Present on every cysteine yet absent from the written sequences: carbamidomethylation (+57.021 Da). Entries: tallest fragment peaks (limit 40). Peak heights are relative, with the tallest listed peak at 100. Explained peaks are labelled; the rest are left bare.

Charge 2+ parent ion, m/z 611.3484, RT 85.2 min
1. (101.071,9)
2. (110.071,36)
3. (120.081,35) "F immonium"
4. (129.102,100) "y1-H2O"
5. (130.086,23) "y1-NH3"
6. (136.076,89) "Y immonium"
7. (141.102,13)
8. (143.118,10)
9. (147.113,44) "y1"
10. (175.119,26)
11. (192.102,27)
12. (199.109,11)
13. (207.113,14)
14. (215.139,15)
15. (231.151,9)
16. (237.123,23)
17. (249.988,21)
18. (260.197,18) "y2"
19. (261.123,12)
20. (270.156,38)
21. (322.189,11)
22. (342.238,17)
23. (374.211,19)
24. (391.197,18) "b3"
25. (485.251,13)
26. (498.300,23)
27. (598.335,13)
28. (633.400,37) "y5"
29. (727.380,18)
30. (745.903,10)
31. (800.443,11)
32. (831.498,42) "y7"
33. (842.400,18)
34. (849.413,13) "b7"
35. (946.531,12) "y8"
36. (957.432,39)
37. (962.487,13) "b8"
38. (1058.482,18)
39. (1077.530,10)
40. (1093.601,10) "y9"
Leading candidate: KFDPTPYLLK
ID confidence: 0.99
Alternatives: none found
Formula: C60H92N12O15; Monoisotopic mass: 1220.6805 Da; Backbone bonds with an ion: 7 of 9; Neutral mass: 1220.682 Da

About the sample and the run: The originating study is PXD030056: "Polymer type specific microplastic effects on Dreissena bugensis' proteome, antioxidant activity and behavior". Species of origin: Dreissena rostriformis bugensis. Recorded for this sample: material: digestive gland. The protein sample was treated with trypsin for digestion. The mass spectrometer used for acquisition was Q Exactive HF-X.